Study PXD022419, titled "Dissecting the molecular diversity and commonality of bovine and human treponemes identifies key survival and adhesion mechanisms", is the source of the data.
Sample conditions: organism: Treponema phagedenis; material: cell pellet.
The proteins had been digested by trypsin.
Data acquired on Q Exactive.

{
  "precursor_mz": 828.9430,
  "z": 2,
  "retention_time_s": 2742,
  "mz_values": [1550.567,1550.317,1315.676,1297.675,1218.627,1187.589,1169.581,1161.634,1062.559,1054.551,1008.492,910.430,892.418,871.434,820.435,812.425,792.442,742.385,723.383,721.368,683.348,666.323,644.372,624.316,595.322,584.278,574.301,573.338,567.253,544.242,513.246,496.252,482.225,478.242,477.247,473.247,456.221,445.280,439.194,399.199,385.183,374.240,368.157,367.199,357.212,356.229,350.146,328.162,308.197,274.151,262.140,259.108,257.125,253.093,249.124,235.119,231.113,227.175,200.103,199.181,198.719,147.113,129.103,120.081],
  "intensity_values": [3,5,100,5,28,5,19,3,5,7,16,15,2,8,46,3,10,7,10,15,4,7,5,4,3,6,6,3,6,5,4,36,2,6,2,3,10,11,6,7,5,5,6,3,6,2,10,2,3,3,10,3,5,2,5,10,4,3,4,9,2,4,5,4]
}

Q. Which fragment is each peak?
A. imm(F) = 120.081, y_1-H2O = 129.103, y_1 = 147.113, a_2 = 199.181, b_2 = 227.175, int(PH) = 235.119, int(HD) = 253.093, y_2 = 262.140, int(PPL) = 308.197, int(PHD) = 350.146, y_3 = 399.199, int(PLHE) = 477.247, y_4-H2O = 478.242, y_4 = 496.252, int(HEFV) = 513.246, int(PPLHE) = 574.301, y_5 = 595.322, int(PLHEF) = 624.316, int(PPLHEF) = 721.368, int(PLHEFV) = 723.383, y_6 = 742.385, p-NH3++ = 820.435, y_7 = 871.434, y_8 = 1008.492, b_9 = 1062.559, b_10 = 1161.634, y_10 = 1218.627, y_11-H2O = 1297.675, y_11 = 1315.676

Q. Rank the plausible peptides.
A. {"LIDPPLHEFVPHDK": "firm"}